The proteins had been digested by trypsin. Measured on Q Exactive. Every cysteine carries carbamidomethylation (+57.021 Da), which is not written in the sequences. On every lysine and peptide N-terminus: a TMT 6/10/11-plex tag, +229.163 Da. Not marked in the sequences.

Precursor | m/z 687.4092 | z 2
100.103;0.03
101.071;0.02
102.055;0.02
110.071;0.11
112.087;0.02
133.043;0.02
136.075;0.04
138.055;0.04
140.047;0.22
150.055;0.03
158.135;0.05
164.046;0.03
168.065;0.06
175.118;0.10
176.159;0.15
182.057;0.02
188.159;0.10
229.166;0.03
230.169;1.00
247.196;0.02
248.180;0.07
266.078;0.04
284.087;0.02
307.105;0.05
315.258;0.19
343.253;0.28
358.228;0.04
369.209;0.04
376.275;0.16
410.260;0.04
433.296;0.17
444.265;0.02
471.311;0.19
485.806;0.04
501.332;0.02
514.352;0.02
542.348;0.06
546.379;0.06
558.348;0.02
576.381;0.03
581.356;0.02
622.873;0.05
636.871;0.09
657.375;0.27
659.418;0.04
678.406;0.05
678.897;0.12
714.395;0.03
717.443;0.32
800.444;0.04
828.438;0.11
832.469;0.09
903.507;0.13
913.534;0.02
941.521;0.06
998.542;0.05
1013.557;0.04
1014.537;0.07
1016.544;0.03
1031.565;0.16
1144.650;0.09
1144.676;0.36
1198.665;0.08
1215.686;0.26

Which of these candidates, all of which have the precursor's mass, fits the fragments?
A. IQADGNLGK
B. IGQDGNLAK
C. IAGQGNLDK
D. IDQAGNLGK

Answer: A
Counting the matched b and y ions gives 15 for A, 4 for B, 6 for C and 11 for D.

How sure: almost certain, 99%
Assigned peaks: tag ion (230.169) | y5 (717.443) | b1 (343.253) | b4 (657.375) | a1 (315.258) | b2 (471.311) | y2 (433.296) | y1 (376.275) | y8 (1031.565) | y7 (903.507) | p-NH3^2 (678.897) | b6 (828.438) | y6 (832.469) | y8-NH3 (1014.537) | y3 (546.379) | b7 (941.521) | b3 (542.348) | p-H2O^2 (678.406) | b8 (998.542) | a6 (800.444) | y8-H2O (1013.557) | b5 (714.395) | a3 (514.352) | imm. Q (101.071)